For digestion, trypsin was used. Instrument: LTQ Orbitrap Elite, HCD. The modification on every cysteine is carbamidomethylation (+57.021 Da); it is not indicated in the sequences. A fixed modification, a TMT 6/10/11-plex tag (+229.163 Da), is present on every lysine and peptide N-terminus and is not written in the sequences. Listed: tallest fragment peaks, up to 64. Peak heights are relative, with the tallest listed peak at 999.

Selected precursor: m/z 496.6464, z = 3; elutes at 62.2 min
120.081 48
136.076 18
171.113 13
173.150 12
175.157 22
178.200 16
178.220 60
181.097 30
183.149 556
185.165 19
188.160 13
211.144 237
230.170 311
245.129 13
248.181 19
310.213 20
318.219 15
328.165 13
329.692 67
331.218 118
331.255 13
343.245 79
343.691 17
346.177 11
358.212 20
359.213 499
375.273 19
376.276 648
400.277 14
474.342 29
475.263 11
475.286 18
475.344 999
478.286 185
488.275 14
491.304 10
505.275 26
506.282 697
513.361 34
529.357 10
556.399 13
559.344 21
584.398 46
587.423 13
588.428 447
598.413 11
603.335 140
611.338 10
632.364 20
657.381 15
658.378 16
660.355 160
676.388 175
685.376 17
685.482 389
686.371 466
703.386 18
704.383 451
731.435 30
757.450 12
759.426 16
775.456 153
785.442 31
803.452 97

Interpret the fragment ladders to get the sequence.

Neutral precursor mass: 1486.917 Da, from m/z 496.6464 at charge 3+.

y series, C-terminal residue first, counted from water plus a proton (19.018):
y1 376.276: +357.258 = K(+229.16)
y2 475.344: +99.068 = V
y3 588.428: +113.084 = L/I
y4 685.482: +97.054 = P
Subtracting the last y ion from MH+: 802.44 = unidentified residues

b series (read from the N-terminus; start 1.007, a proton):
b1 359.213: +358.206 = E with the terminal +229.16
b2 506.282: +147.069 = F
b3 603.335: +97.053 = P
b4 704.383: +101.048 = T
b5 803.452: +99.069 = V

Peptide match EFPTVPLVK; calc. mass 1486.916 Da. Caveat: nothing in these steps tells L from I.

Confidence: almost certain
Fragment assignments: [(475.344, "y(2)"), (506.282, "b(2)"), (376.276, "y(1)"), (183.149, "internal PL-CO"), (359.213, "b(1)"), (686.371, "b(4)-H2O"), (704.383, "b(4)"), (588.428, "y(3)"), (685.482, "y(4)"), (230.170, "cleaved tag"), (211.144, "internal PL"), (478.286, "a(2)"), (676.388, "a(4)"), (775.456, "a(5)"), (603.335, "b(3)"), (331.218, "a(1)"), (803.452, "b(5)"), (343.245, "y(4)++"), (120.081, "immonium F"), (785.442, "b(5)-H2O"), (310.213, "internal VPL"), (488.275, "b(2)-H2O"), (328.165, "internal FPT-H2O"), (245.129, "internal FP"), (346.177, "internal FPT")]